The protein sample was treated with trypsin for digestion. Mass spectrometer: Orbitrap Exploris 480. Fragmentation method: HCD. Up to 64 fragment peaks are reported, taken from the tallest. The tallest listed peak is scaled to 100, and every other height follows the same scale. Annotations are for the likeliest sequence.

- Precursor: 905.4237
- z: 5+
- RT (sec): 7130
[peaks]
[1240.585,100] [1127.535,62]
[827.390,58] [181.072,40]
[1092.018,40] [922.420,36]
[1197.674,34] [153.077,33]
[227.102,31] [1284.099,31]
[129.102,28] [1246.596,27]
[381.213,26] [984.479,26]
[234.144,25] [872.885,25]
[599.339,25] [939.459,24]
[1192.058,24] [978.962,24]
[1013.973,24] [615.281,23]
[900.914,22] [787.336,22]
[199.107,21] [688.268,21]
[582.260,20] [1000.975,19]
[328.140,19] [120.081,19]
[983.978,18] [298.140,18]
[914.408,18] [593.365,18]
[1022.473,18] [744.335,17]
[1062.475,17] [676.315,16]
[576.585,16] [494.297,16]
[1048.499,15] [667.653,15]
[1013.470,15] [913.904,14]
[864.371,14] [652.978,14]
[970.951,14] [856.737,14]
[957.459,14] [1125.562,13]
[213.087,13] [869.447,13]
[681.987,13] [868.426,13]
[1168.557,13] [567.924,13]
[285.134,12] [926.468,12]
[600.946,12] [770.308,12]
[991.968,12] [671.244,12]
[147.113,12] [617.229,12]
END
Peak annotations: imm F at 120.081, y1-H2O at 129.102, y1 at 147.113, a1 at 153.077, b1 at 181.072, int. PE-CO at 199.107, int. PE at 227.102, y2 at 234.144, int. PEA at 298.140, b2 at 328.140, y3 at 381.213, y4 at 494.297, b14^3+ at 582.260, y5 at 593.365, b15^3+ at 615.281, b5 at 617.229, b16^3+ at 652.978, b17^3+ at 681.987, b6 at 688.268, b7 at 787.336, y22^3+ at 827.390, b14-NH3^2+ at 864.371, y7 at 868.426, b14^2+ at 872.885, b15-NH3^2+ at 913.904, b15-NH3^2+ isotope at 914.408, b15^2+ at 922.420, y16^2+ at 926.468, y8 at 939.459, b16^2+ at 978.962, y17^2+ at 983.978, y17^2+ isotope at 984.479, b17-H2O^2+ at 1013.470, b17-NH3^2+ at 1013.973, b17^2+ at 1022.473, y18^2+ at 1048.499, y19^2+ at 1092.018, y10 at 1125.562, y20^2+ at 1127.535, y21^2+ at 1192.058, y11 at 1240.585, y23^2+ at 1284.099
Best hit: (carb)-HFSSDAVPHPRFYC(cam)VLSPEASEDDLNRLDSVAC(cam)DVLFSK
ID confidence: 0.80
Lower-ranked matches: another sequence or form (prob. 0.20)
Observed mass: 4522.082 Da